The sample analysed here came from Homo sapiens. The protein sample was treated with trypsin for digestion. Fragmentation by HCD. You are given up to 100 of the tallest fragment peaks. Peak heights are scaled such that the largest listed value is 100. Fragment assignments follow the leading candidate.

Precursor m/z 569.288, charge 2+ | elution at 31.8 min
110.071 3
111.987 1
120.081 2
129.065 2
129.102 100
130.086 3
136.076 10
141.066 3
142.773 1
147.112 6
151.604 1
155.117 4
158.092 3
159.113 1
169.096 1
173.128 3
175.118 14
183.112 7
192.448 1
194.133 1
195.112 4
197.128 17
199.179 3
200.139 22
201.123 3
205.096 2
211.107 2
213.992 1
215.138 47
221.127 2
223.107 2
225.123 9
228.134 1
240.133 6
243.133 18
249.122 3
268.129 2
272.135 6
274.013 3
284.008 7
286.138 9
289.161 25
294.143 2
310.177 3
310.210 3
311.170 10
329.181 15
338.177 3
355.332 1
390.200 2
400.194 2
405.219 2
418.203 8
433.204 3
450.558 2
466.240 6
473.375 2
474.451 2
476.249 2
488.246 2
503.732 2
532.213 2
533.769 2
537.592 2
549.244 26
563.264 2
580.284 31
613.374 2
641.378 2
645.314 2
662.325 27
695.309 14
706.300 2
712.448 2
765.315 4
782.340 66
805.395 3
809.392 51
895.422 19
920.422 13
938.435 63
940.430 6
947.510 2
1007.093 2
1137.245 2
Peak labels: y1 at 175.118, y2 at 289.161, y3 at 418.203, y4 at 549.244, y5 at 662.325, y6 at 809.392, y7 at 938.435, y8++ at 533.769, b2 at 200.139, b3 at 329.181, b4 at 476.249, y1-NH3 at 158.092, y2-NH3 at 272.135, y3-H2O at 400.194, y4-NH3 at 532.213, y7-H2O at 920.422, b2-NH3 at 183.112, b3-H2O at 311.170, internal EFL at 390.200, immonium F at 120.081
Proposed sequence: AKEFLMENR [firm]
Elemental formula: C49H80N14O15S | Calculated monoisotopic mass: 1136.5648 Da | Share of listed intensity explained: 39% | Cleavages seen: 8 of 8